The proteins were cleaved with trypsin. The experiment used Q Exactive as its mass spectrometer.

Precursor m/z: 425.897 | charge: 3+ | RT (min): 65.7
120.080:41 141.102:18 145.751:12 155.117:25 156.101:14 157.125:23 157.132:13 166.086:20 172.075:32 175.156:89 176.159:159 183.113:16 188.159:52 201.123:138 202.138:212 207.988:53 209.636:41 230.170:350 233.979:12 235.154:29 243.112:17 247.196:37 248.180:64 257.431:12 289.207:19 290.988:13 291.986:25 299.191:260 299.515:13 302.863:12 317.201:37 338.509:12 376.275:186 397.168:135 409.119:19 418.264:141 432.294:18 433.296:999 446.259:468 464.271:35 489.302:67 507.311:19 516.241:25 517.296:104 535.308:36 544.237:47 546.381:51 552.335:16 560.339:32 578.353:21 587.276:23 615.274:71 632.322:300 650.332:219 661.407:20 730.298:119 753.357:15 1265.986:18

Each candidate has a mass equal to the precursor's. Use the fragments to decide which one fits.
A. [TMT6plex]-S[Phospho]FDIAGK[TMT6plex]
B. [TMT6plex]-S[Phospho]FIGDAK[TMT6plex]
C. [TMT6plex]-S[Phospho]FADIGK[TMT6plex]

Answer: C
The counts of b and y ions that match are 4 for A, 3 for B and 8 for C.

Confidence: 99%
Peak identities: 376.275 y1, 433.296 y2, 546.381 y3, 661.407 y4, 397.168 b1, 544.237 b2, 615.274 b3, 730.298 b4, 446.259 b2-H3PO4, 517.296 b3-H3PO4, 632.322 b4-H3PO4, 516.241 a2, 587.276 a3, 120.080 imm. F, 230.170 cleaved tag